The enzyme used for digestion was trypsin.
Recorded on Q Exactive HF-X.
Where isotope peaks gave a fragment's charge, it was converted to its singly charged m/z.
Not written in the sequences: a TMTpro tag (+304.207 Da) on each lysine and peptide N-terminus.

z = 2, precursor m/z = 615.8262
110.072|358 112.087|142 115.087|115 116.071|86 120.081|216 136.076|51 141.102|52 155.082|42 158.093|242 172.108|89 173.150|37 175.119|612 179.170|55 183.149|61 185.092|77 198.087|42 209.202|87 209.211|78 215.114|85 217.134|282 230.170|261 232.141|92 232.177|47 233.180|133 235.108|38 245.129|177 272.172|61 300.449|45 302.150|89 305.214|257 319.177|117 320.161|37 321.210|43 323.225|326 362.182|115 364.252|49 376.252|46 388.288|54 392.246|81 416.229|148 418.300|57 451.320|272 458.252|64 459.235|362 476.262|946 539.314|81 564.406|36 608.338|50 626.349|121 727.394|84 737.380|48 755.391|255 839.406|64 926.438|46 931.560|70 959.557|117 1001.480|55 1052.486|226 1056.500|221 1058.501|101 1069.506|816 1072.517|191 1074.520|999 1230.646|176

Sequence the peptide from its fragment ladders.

In neutral form, the 2+ precursor at m/z 615.8262 has a mass of 1229.638 Da.

The y series is read from the C-terminus and starts from water plus a proton (19.018):
y1 175.119: +156.101 = R
y2 232.141: +57.022 = G
y4 476.262: +244.121 = a gap that could be F + P, or L/I + M
y(n) 839.406: +363.144 = an unread stretch
From the final y ion to the full peptide (MH+): 391.24 = S with the terminal +304.21

b series, read from the N-terminus, beginning at a proton (1.007):
b1 392.246: +391.239 = S with the terminal +304.21
b2 539.314: +147.068 = F
b3 626.349: +87.035 = S
b4 755.391: +129.042 = E

The steps fix SFSE[gap 244.121]GR, where a mass stands for residues that they leave open.

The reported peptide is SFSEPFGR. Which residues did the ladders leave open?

244.121: PF, 244.121 by calculation
The peptide's calculated mass is 1229.637 Da.

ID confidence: high
Marked peaks: imm R-NH3 at 112.09; imm F at 120.08; y1-NH3 at 158.09; y1 at 175.12; y2-NH3 at 215.11; y2 at 232.14; PFG internal at 302.15; whole tag at 305.21; y3-NH3 at 362.18; a1 at 364.25; b1 at 392.25; y4-H2O at 458.25; y4-NH3 at 459.24; y4 at 476.26; b2 at 539.31; b3-H2O at 608.34; b3 at 626.35; a4 at 727.39; b4-H2O at 737.38; b4 at 755.39; y7 at 839.41; prec at 1230.65